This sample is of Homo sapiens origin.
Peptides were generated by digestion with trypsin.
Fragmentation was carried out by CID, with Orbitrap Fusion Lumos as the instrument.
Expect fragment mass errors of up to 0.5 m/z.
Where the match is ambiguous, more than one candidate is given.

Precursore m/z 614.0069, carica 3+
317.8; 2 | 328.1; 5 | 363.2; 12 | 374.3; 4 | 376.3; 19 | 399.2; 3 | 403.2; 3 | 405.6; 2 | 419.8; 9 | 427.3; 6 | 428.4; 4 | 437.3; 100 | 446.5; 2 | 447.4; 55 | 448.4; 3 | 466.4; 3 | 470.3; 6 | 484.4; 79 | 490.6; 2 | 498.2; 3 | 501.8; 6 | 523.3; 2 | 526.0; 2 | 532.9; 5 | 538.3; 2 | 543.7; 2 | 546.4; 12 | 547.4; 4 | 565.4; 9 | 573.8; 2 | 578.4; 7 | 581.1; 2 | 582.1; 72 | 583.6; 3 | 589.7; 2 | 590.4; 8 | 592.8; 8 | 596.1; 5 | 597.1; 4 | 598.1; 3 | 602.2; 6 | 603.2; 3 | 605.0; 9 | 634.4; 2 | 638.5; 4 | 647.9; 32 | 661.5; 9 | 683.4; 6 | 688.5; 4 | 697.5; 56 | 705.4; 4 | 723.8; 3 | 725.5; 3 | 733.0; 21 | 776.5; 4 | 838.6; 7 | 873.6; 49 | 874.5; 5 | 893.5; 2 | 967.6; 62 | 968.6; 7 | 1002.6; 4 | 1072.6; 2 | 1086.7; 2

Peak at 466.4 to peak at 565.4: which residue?
Between the peaks lies a gap of 99.0, matching valine (V), for which the residue mass is 99.1.

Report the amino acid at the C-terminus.
It is lysine (K).

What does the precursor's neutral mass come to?
The expression (m/z − 1.00728) × 3 evaluates to 1838.999 Da.

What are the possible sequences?
(+229.16)-HVVC(+57.02)LEPDDVAK(+229.16) (confident)

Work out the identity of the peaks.
b(4)^2 363.2, y(1) 376.3, b(5)^2 419.8, y(6)^2 437.3, y(2) 447.4, b(2) 466.4, b(6)^2 484.4, y(7)^2 501.8, b(7)^2 532.9, y(3) 546.4, b(3) 565.4, b(8)^2 590.4, y(9)^2 638.5, b(9)^2 647.9, y(4) 661.5, b(10)^2 697.5, b(4) 725.5, b(11)^2 733.0, y(5) 776.5, b(5) 838.6, y(6) 873.6, y(6) M+1 874.5, b(6) 967.6, b(6) M+1 968.6, y(7) 1002.6

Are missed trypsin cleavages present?
There are none.